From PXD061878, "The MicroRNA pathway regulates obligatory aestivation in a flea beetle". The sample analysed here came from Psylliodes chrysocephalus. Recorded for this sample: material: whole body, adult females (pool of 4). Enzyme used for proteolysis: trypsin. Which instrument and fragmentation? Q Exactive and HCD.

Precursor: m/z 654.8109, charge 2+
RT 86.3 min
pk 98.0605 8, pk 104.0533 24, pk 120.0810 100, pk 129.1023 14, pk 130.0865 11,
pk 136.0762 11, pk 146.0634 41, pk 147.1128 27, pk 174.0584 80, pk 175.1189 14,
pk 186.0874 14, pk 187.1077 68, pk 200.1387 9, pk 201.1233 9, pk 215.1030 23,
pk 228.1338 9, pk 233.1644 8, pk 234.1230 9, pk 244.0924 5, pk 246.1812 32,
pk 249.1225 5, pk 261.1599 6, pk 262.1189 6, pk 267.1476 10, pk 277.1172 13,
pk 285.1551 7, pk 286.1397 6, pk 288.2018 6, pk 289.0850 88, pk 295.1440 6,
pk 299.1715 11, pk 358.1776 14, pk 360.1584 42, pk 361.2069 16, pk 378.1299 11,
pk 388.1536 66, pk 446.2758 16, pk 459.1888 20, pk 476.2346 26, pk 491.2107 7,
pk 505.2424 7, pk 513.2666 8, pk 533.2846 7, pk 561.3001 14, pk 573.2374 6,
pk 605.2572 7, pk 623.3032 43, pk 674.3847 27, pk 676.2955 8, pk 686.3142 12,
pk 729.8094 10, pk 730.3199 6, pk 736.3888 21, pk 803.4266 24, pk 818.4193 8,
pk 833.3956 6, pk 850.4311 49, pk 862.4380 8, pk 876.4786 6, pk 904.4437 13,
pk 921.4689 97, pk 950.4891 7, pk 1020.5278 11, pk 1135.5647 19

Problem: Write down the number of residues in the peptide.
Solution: Number of residues: 11.

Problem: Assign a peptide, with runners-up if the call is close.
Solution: [Acetyl]-MDVANLFDDVK [very high, 99%]

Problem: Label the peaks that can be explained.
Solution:
147.1128 y1
246.1812 y2
361.2069 y3
476.2346 y4
623.3032 y5
736.3888 y6
850.4311 y7
921.4689 y8
1020.5278 y9
1135.5647 y10
174.0584 b1
289.0850 b2
388.1536 b3
459.1888 b4
573.2374 b5
686.3142 b6
129.1023 y1-H2O
130.0865 y1-NH3
904.4437 y8-NH3
146.0634 a1
360.1584 a3
186.0874 internal AN
187.1077 internal DV-CO
200.1387 internal NL-CO
215.1030 internal DV
228.1338 internal NL
233.1644 internal LF-CO
261.1599 internal LF
285.1551 internal VAN
286.1397 internal DVA
299.1715 internal ANL
378.1299 internal FDD
491.2107 internal LFDD
104.0533 imm(M)
120.0810 imm(F)

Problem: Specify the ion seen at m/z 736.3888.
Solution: The peak at m/z 736.3888 comes from y6, that is, the last 6 residues (LFDDVK), charge 1+.

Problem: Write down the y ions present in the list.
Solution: y1, y2, y3, y4, y5, y6, y7, y8, y9 and y10.

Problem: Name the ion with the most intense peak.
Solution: The annotation at m/z 120.0810 is imm(F), which stands for the immonium ion of phenylalanine.

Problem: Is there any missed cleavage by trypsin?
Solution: No site was missed.